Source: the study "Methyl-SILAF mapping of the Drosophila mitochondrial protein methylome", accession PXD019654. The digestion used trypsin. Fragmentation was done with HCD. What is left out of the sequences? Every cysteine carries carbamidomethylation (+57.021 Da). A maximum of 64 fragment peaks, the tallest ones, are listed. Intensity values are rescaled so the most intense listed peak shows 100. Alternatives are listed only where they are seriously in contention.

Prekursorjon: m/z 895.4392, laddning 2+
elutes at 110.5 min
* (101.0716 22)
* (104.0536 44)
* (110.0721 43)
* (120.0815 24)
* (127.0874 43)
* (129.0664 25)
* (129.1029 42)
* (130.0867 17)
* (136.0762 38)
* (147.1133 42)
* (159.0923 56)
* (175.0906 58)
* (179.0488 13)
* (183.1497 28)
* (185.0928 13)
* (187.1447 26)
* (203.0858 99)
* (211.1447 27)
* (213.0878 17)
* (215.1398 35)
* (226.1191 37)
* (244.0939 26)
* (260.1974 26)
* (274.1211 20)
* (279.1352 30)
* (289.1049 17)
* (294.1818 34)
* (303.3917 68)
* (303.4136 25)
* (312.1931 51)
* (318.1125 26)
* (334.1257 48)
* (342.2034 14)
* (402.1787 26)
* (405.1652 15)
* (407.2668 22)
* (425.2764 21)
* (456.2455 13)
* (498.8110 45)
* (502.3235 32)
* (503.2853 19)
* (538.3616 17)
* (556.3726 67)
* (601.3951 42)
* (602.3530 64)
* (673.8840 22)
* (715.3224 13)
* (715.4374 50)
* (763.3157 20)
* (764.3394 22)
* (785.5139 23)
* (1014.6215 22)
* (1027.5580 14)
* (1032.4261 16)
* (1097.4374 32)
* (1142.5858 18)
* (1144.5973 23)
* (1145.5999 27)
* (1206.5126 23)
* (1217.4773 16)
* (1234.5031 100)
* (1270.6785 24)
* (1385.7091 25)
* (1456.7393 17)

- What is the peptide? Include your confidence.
  AMMADKDGYNHPLTLL
Confidence: 0.99

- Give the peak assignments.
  {"imm M": 104.05, "imm H": 110.07, "imm Y": 136.08, "a2": 175.09, "b2": 203.09, "internal PLT-H2O": 294.18, "internal PLT": 312.19, "internal MAD": 318.11, "b3": 334.13, "b4": 405.17, "internal PLTL": 425.28, "y5-H2O": 538.36, "y5": 556.37, "b7": 763.32, "b14-H2O^2": 764.34, "y9": 1027.56, "b10": 1097.44, "y10": 1142.59, "a11": 1206.51, "b11-NH3": 1217.48, "b11": 1234.50, "y11": 1270.68, "y12": 1385.71, "y13": 1456.74}

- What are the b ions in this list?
  b2, b3, b4, b7, b10 and b11.

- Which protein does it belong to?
  Electrogenic aspartate/glutamate antiporter Aralar, mitochondrial (Aralar, Q9VA73), residues 522 to 537; number of other genes with the same peptide: 1.

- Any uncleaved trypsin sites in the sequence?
  1 missed: after K6.